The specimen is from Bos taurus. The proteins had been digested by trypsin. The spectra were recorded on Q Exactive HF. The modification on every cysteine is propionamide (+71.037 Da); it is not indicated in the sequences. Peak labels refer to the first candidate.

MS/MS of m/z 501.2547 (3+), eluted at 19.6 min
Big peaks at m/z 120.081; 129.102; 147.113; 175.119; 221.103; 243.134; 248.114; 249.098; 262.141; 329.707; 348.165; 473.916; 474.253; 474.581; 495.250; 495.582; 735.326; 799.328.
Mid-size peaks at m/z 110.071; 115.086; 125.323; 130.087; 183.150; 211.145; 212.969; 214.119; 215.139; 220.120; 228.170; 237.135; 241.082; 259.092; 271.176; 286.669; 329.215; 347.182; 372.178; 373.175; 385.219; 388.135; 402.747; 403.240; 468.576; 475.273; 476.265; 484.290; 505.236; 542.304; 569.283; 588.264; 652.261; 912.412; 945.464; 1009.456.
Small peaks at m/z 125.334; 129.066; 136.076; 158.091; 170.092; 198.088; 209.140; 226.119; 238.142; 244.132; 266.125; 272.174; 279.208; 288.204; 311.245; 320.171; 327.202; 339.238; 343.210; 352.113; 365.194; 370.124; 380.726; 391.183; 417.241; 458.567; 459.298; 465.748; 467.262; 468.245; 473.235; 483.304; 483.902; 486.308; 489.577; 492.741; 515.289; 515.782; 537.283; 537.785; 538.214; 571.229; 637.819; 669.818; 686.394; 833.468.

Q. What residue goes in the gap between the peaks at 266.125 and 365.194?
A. The gap is 99.069, which matches valine (V), residue mass 99.068.

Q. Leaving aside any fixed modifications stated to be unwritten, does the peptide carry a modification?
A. Yes, the peptide bears oxidation on M9.

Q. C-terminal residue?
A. K (lysine).

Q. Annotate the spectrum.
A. 147.113 y1 +K; 262.141 y2 +D; 391.183 y3 +E; 538.214 y4 +M[+15.9949]; 652.261 y5 +N; 799.328 y6 +F; 912.412 y7 +L; 1009.456 y8 +P; 505.236 y8(2+); 569.283 y9(2+) +K; 458.567 y11(3+) +HV; 266.125 b2 +QH; 365.194 b3 +V; 129.102 y1-18; 130.087 y1-17; 244.132 y2-18; 373.175 y3-18; 588.264 y5-64; 735.326 y6-64; 945.464 y8-64; 473.235 y8-64(2+); 537.283 y9-64(2+); 248.114 b2-18; 249.098 b2-17; 347.182 b3-18; 348.165 b3-17; 475.273 b4-18; 476.265 b4-17; 238.142 b4-18(2+); 286.669 b5-18(2+); 686.394 b6-17; 343.210 b6-18(2+); 833.468 b7-17; 417.241 b7-17(2+); 474.253 b8-17(2+); 669.818 b11-17(2+); 495.250 prec-18(3+); 495.582 prec-17(3+); 183.150 internal PL-28; 209.140 internal HV-28; 211.145 internal PL; 228.170 internal VK; 237.135 internal HV; 339.238 internal KPL; 486.308 internal KPLF; 110.071 immonium H; 120.081 immonium F; 537.785 y9-64(2+)+i

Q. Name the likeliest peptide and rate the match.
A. QHVKPLFNM[+15.9949]EDK - high